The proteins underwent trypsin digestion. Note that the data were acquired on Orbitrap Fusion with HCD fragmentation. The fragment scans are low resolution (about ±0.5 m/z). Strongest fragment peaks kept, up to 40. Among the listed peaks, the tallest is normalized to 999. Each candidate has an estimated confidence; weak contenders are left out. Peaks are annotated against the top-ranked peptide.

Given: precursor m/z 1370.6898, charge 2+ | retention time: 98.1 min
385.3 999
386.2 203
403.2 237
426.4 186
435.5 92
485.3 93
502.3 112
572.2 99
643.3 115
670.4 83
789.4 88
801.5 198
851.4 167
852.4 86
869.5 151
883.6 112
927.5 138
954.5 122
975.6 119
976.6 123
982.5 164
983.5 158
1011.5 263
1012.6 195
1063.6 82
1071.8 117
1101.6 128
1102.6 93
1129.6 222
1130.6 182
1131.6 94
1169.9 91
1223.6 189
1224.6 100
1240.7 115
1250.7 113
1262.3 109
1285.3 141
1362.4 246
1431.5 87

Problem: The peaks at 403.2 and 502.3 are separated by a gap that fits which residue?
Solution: The gap is 99.1, which matches valine (V), residue mass 99.1.

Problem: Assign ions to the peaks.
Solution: 385.3 [b_3], 1011.5 [b_9], 403.2 [y_4], 801.5 [b_7], 1012.6 [b_9 M+1], 1223.6 [b_11], 1101.6 [y_21++], 976.6 [b_18++], 975.6 [y_9], 883.6 [b_17++], 502.3 [y_5], 1262.3 [b_24++], 1224.6 [b_11 M+1], 485.3 [y_5-NH3], 789.4 [y_8], 670.4 [b_6], 1063.6 [b_20++]

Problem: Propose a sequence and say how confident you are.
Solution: RLDPGMMPLPDTAAGLEWSSLVNAAK (0.99)